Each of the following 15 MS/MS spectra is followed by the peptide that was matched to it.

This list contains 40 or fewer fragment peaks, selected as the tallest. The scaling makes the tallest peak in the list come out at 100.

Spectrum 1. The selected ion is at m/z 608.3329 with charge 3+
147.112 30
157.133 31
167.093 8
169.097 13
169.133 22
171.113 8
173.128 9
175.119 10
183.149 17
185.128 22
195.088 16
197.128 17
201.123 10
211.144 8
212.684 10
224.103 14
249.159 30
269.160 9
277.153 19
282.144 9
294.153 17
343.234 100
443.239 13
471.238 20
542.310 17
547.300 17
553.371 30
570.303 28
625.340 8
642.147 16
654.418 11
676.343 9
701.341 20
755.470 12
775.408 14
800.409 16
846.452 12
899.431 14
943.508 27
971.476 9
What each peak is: y1 at 147.112, y3 at 343.234, y5 at 553.371, y6 at 654.418, y7 at 755.470, b2 at 277.153, b4 at 471.238, b5 at 570.303, b6 at 701.341, b7 at 800.409, b9 at 971.476, a2 at 249.159, a4 at 443.239, a5 at 542.310, internal-GH-CO at 167.093, internal-PV-CO at 169.133, internal-LG at 171.113, internal-PI-CO at 183.149, internal-GH at 195.088, internal-PV at 197.128, internal-PI at 211.144
Candidate: YLGHVMVNGPTTPIPVK
Estimated confidence: 99%
Peptide ends: one end was not made by the enzyme

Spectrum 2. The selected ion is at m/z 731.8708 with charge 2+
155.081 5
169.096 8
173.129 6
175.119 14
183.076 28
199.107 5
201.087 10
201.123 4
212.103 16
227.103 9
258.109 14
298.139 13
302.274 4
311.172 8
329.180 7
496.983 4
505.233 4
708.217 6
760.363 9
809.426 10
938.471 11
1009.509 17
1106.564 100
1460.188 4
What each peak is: y1 at 175.119, y6 at 809.426, y7 at 938.471, y8 at 1009.509, y9 at 1106.564, b2 at 201.087, b3 at 258.109, b2-H2O at 183.076, internal-PA at 169.096, internal-SI-CO at 173.129, internal-SI at 201.123, internal-PAE at 298.139
Candidate: EAGVPAEFSIWTR
Estimated confidence: 99%
Peptide ends: one end was not made by the enzyme

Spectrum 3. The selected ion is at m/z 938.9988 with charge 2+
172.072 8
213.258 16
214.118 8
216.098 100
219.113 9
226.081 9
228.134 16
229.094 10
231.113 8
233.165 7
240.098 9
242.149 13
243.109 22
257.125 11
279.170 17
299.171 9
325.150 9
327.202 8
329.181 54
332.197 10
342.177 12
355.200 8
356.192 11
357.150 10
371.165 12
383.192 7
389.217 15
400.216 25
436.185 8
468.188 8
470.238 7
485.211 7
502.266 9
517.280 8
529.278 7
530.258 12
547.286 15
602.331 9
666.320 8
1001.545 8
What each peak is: y2 at 279.170, b2 at 216.098, b3 at 329.181, b4 at 400.216, b5 at 547.286, b9 at 1001.545, y3-H2O at 389.217, y4-H2O at 517.280, b4-NH3 at 383.192, b5-H2O at 529.278, b5-NH3 at 530.258, internal-NV at 214.118, internal-AF at 219.113, internal-NI at 228.134, internal-NN at 229.094, internal-LQ at 242.149, internal-QN at 243.109, internal-QQ at 257.125, internal-NIA at 299.171, internal-NVL at 327.202, internal-IAF at 332.197, internal-QNV at 342.177, internal-LQN at 356.192, internal-NNQ at 357.150, internal-NQQ at 371.165, internal-LNNQ at 470.238, internal-NNQQ at 485.211
Candidate: TNIAFLQNVLNNQQFL
Estimated confidence: 90%
Peptide ends: one end was not made by the enzyme

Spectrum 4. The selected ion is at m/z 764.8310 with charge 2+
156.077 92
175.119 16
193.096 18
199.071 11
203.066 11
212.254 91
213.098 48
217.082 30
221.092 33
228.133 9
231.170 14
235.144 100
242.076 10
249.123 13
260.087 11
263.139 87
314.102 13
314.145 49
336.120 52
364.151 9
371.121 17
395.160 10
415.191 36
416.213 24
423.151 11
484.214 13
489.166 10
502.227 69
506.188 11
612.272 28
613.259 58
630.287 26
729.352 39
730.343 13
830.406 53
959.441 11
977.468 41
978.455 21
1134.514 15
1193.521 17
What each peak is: y1 at 156.077, y2 at 213.098, y3 at 314.145, y4 at 415.191, y5 at 502.227, y6 at 630.287, y7 at 729.352, y8 at 830.406, y9 at 977.468, b2 at 221.092, b3 at 336.120, b4 at 423.151, y5-H2O at 484.214, y6-H2O at 612.272, y6-NH3 at 613.259, a2 at 193.096, internal-SE-H2O at 199.071, internal-DS at 203.066, internal-SE at 217.082, internal-VQ at 228.133, internal-GDS-H2O at 242.076, internal-FT at 249.123, internal-GDS at 260.087, internal-SEF at 364.151, internal-TVQS at 416.213
Candidate: YGDSEFTVQSTTGH
Estimated confidence: 99%
Peptide ends: one end was not made by the enzyme

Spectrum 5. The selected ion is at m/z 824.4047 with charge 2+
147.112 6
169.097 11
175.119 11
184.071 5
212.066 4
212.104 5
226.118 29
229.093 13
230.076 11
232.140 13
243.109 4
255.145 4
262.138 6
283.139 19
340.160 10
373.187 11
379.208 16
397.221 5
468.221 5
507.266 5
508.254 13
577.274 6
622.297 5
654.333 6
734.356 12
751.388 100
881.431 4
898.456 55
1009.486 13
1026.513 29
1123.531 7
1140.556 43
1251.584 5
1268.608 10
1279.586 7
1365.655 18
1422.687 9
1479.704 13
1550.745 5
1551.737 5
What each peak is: y1 at 175.119, y2 at 232.140, y3 at 379.208, y4 at 507.266, y5 at 654.333, y6 at 751.388, y7 at 898.456, y8 at 1026.513, y9 at 1140.556, y10 at 1268.608, y11 at 1365.655, y12 at 1422.687, y13 at 1479.704, y14 at 1550.745, b2 at 169.097, b3 at 226.118, b4 at 283.139, b6 at 508.254, b7 at 622.297, y6-NH3 at 734.356, y7-NH3 at 881.431, y8-NH3 at 1009.486, b11-H2O at 1123.531, b12-H2O at 1251.584, a4 at 255.145, internal-GGP at 212.104, internal-QN at 243.109, internal-PQN at 340.160, internal-QFP at 373.187, internal-PQNQ at 468.221, internal-PFQFG at 577.274, y14 isotope at 1551.737
Candidate: PAGGPQNQFPFQFGR
Estimated confidence: 99%

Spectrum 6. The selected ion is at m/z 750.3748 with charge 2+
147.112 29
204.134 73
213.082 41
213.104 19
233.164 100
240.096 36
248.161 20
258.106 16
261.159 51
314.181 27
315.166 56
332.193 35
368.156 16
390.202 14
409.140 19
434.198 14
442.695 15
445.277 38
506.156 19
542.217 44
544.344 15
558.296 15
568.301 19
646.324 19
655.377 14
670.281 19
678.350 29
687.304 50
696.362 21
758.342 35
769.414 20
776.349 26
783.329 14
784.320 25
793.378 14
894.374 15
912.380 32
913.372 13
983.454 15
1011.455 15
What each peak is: y1 at 147.112, y2 at 248.161, b2 at 261.159, b4 at 542.217, b5 at 670.281, b6 at 784.320, b7 at 912.380, b8 at 1011.455, b7-H2O at 894.374, a2 at 233.164, a8 at 983.454
Candidate: FLEQQNQVLQTK with an aluminium ion in place of three protons (+23.958 Da) (unlocalised)
Estimated confidence: 90%

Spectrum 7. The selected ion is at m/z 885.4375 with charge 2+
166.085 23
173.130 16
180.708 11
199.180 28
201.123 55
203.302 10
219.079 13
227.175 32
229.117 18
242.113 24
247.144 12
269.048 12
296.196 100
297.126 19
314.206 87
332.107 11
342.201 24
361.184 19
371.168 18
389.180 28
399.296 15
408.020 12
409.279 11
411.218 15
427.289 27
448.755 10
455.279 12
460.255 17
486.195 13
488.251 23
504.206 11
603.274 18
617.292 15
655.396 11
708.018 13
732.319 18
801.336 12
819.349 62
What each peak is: y1 at 166.085, y2 at 297.126, b2 at 201.123, b3 at 314.206, b4 at 427.289, b6 at 655.396, b3-H2O at 296.196, b4-H2O at 409.279, a2 at 173.130, a4 at 399.296, internal-PGS at 242.113, internal-ESD at 332.107, internal-LLD at 342.201, internal-PGSF at 389.180, internal-PGSFV at 488.251, internal-PGSFVE at 617.292
Candidate: ISLLLDPGSFVESDMF
Estimated confidence: 90%
Peptide ends: one end was not made by the enzyme

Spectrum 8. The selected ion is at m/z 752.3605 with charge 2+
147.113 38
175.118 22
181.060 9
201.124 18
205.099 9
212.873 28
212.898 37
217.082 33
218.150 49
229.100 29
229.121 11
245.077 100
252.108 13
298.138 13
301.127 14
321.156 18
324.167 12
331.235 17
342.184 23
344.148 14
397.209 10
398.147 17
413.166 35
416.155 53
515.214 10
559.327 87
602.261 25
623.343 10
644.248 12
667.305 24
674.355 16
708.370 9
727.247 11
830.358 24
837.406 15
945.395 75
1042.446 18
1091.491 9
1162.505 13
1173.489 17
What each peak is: y1 at 147.113, y2 at 218.150, y3 at 331.235, y5 at 559.327, y6 at 674.355, b2 at 245.077, b3 at 344.148, b6 at 667.305, b8 at 945.395, b9 at 1042.446, b10 at 1173.489, y2-NH3 at 201.124, b4-H2O at 413.166, a2 at 217.082, internal-PM at 229.100, internal-HY at 301.127, internal-SVH at 324.167, internal-PMI at 342.184, internal-HYD at 416.155
Candidate: DEVSVHYDPMIAK
Estimated confidence: 99%
Peptide ends: one end was not made by the enzyme

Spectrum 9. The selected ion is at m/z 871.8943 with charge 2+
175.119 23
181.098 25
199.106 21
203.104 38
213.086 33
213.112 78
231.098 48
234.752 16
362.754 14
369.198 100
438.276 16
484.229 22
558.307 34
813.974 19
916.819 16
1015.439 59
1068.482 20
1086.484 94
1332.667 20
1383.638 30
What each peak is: y1 at 175.119, y3 at 369.198, y4 at 484.229, y9 at 1015.439, y10 at 1086.484, y13 at 1383.638, b2 at 231.098, y10-H2O at 1068.482, b2-H2O at 213.086, a2 at 203.104, internal-PT-H2O at 181.098, internal-PT at 199.106
Candidate: TEEPTVASESVEN[Deamidated]GHR
Estimated confidence: 90%

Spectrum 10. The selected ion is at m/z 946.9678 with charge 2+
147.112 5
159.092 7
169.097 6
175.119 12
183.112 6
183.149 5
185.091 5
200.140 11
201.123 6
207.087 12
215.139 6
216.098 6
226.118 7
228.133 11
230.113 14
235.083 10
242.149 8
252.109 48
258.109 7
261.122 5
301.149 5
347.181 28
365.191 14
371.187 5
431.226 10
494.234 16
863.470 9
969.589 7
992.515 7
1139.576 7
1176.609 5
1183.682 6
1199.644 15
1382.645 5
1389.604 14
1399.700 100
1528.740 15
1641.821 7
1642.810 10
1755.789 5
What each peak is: y1 at 175.119, y7 at 863.470, y8 at 992.515, y9 at 1139.576, y11 at 1399.700, y12 at 1528.740, y13 at 1641.821, b2 at 252.109, b3 at 365.191, b4 at 494.234, b2-NH3 at 235.083, b3-H2O at 347.181, internal-NL-CO at 200.140, internal-NL at 228.133, internal-PY at 261.122
Candidate: HNLEPYFESFINNLR
Estimated confidence: 99%
Peptide ends: one end was not made by the enzyme

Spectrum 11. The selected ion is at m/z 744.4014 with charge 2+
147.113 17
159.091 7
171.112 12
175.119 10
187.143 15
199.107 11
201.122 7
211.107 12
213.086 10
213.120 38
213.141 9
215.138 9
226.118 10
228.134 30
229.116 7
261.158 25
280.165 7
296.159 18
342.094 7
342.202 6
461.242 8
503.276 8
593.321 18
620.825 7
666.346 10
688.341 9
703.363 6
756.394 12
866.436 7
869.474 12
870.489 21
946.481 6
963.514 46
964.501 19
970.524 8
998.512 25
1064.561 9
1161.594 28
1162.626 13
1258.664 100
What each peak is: y1 at 147.113, y2 at 261.158, y5 at 666.346, y8 at 963.514, y9 at 1064.561, y11 at 1258.664, b2 at 228.134, y8-NH3 at 946.481, b2-NH3 at 211.107, internal-PT-CO at 171.112, internal-PT at 199.107, internal-SI at 201.122, internal-PPT at 296.159, internal-PSIY at 461.242, internal-PSIYLE at 703.363
Candidate: LNPPTPSIYLENK at M+2
Estimated confidence: 99%

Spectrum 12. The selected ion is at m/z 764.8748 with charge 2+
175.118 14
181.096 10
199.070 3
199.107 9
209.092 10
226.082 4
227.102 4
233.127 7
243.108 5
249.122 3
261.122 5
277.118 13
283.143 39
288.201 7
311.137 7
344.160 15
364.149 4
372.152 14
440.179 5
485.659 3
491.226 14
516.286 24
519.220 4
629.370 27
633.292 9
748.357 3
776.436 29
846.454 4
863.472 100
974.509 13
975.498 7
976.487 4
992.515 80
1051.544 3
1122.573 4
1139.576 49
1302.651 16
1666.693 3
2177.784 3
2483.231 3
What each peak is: y1 at 175.118, y2 at 288.201, y4 at 516.286, y5 at 629.370, y6 at 776.436, y7 at 863.472, y8 at 992.515, y9 at 1139.576, y10 at 1302.651, b2 at 227.102, y7-NH3 at 846.454, y8-H2O at 974.509, b2-H2O at 209.092, b3-H2O at 372.152, b4-H2O at 519.220, a2 at 199.107, internal-PY-CO at 233.127, internal-FE-CO at 249.122, internal-PY at 261.122, internal-FE at 277.118, internal-YF-CO at 283.143, internal-YF at 311.137, internal-FES at 364.149, internal-YFE at 440.179
Candidate: EPYFESFINNLR
Estimated confidence: 99%
Peptide ends: one end was not made by the enzyme

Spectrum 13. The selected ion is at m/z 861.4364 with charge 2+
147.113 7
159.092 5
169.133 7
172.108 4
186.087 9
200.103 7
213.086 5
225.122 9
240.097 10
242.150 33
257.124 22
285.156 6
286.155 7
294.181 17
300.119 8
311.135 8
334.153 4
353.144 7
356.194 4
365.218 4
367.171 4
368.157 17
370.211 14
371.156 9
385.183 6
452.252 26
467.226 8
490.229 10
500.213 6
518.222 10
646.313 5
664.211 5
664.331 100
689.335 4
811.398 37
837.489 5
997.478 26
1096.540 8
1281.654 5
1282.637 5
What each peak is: y1 at 147.113, y2 at 294.181, y3 at 365.218, y4 at 452.252, y6 at 664.331, y7 at 811.398, y8 at 997.478, y9 at 1096.540, b2 at 242.150, b3 at 370.211, b2-NH3 at 225.122, internal-QA-CO at 172.108, internal-GQ at 186.087, internal-QA at 200.103, internal-PD at 213.086, internal-QQ at 257.124, internal-GQV at 285.156, internal-VW at 286.155, internal-PDS at 300.119, internal-WF at 334.153, internal-AGQV at 356.194, internal-PDSA at 371.156, internal-QQAG at 385.183, internal-PDSAF at 518.222, W immonium at 159.092
Candidate: IQQAGQVWFPDSAFK
Estimated confidence: 99%
Peptide ends: one end was not made by the enzyme

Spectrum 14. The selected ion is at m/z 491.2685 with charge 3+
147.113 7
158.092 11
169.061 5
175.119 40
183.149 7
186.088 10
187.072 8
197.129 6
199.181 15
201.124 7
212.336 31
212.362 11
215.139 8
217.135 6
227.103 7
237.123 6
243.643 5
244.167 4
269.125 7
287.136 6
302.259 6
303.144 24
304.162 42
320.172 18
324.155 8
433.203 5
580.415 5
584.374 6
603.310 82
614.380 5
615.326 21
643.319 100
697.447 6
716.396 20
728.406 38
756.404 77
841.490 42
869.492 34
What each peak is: y1 at 175.119, y2 at 304.162, y3 at 433.203, y5 at 603.310, y6 at 716.396, b2 at 320.172, b5 at 643.319, b6 at 756.404, b7 at 869.492, y1-NH3 at 158.092, y2-NH3 at 287.136, b2-NH3 at 303.144, a5 at 615.326, a6 at 728.406, a7 at 841.490, internal-GE-H2O at 169.061, internal-GE at 187.072, internal-PE at 227.103, internal-PPE at 324.155
Candidate: YRPPELLLGEER
Estimated confidence: 99%
Peptide ends: one end was not made by the enzyme

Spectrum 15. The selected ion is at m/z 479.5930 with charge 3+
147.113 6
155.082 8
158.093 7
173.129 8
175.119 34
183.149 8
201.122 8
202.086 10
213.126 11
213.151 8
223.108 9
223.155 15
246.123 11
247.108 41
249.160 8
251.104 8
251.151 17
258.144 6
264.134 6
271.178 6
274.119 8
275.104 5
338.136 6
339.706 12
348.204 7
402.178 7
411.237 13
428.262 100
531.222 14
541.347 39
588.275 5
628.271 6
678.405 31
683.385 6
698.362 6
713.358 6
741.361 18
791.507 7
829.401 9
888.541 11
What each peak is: y1 at 175.119, y4 at 428.262, y5 at 541.347, y5++ at 271.178, y6 at 678.405, y6++ at 339.706, y8 at 888.541, y1-NH3 at 158.093, y4-NH3 at 411.237, b2-H2O at 274.119, b2-NH3 at 275.104, b3-H2O at 402.178, b4-H2O at 531.222, b5-H2O at 628.271, b6-H2O at 741.361, a2 at 264.134, internal-PG at 155.082, internal-LH-CO at 223.155, internal-LH at 251.151, internal-PLH at 348.204
Candidate: QYQEPLHLPGVR
Estimated confidence: 90%
Peptide ends: one end was not made by the enzyme

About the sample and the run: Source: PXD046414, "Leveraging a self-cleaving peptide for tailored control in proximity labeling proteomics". The specimen is from Homo sapiens. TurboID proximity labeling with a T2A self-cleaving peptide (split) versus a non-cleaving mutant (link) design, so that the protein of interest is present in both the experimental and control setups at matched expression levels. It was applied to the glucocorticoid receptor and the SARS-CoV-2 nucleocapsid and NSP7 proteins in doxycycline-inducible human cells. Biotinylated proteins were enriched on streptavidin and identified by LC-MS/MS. Cleaved with trypsin. The instrument used was Q Exactive HF. Multiply charged fragments may be listed at their singly charged m/z, since the data were charge-deconvoluted.